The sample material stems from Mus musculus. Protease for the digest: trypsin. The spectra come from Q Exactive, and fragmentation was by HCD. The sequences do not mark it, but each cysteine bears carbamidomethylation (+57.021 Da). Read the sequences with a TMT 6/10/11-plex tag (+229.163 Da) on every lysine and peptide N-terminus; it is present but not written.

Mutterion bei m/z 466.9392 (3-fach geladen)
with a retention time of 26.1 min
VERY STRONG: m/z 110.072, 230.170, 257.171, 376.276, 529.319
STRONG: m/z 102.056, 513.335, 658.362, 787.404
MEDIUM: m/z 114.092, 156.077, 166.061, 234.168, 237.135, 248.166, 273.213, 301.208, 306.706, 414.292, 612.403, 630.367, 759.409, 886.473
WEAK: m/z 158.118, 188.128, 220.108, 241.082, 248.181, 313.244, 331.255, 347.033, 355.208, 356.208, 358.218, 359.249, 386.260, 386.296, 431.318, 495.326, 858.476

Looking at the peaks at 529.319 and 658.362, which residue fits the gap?
The distance between the peaks is 129.043, which fits the residue mass of glutamate (E), 129.043.

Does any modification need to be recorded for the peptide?
Nope.

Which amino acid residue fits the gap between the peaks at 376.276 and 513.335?
Here the gap is 137.059, a match for histidine (H) with its residue mass of 137.059.

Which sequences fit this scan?
1. ALDEEVHK, probability 0.99

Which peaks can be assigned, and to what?
m/z 376.276: y1
m/z 110.072: immonium H
m/z 257.171: y2++
m/z 529.319: b3
m/z 230.170: tag ion
m/z 513.335: y2
m/z 658.362: b4
m/z 787.404: b5
m/z 102.056: immonium E
m/z 301.208: b1
m/z 759.409: a5
m/z 414.292: b2
m/z 630.367: a4
m/z 273.213: a1
m/z 306.706: y3++
m/z 612.403: y3
m/z 237.135: internal VH
m/z 886.473: b6
m/z 495.326: y2-H2O
m/z 359.249: y1-NH3
m/z 858.476: a6
m/z 386.296: a2

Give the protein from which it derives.
Glutamine--fructose-6-phosphate aminotransferase [isomerizing] 1 (Gfpt1, P47856), residues 68 to 75.

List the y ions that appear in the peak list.
y1, y2 and y3.

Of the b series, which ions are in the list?
b1, b2, b3, b4, b5 and b6.

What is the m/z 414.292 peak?
m/z 414.292 is identified as b2, representing the first 2 residues (AL), charge 1+.